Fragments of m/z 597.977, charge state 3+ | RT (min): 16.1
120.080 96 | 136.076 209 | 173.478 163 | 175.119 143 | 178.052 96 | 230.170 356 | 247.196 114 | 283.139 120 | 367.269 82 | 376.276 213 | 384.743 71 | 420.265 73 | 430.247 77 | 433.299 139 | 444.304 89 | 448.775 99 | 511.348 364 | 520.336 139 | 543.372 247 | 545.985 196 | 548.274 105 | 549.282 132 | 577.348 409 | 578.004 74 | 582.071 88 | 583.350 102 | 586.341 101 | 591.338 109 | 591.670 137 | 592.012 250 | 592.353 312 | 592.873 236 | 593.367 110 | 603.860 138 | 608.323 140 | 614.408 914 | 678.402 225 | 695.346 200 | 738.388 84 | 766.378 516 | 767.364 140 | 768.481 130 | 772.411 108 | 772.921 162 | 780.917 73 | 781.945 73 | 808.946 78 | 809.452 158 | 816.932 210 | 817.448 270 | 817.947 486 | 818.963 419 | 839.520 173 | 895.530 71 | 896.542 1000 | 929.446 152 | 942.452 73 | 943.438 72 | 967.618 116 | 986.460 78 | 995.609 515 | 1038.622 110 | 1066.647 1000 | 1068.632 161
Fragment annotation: 376.276 (y(1)+ +K(+229.16)), 433.299 (y(2)+ +G), 520.336 (y(3)+ +S), 577.348 (y(4)+ +G), 678.402 (y(5)+ +T), 548.274 (b(3)+ +(+229.16)-ASC(+57.02)), 695.346 (b(4)+ +F), 766.378 (b(5)+ +A), 929.446 (b(6)+ +Y), 986.460 (b(7)+ +G), 738.388 (a(5)+), 120.080 (imm(F)), 136.076 (imm(Y)), 230.170 (intact tag)
Best hit: (+229.16)-ASC(+57.02)FAYGQTGSGK(+229.16)
Match confidence: secure
Modified residues: a TMT 6/10/11-plex tag on the N-terminus, carbamidomethylation on C3 and a TMT 6/10/11-plex tag on K13; Formula: C72[13C]8H124N18[15N]2O24S; Monoisotopic mass: 1790.9027 Da; Share of listed intensity explained: 22%; Bond coverage: 10 of 12; Species: Chlamydomonas reinhardtii; Measured neutral mass: 1790.909 Da; Order not shown by the fragments: A1-C3

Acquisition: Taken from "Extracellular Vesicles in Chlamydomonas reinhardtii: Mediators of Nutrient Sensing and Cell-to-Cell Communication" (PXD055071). The sample was obtained from Chlamydomonas reinhardtii. Sample conditions: material: extracellular vesicles from culture medium. Proteolysis was carried out with trypsin. Instrument and fragmentation method: Orbitrap Fusion, HCD.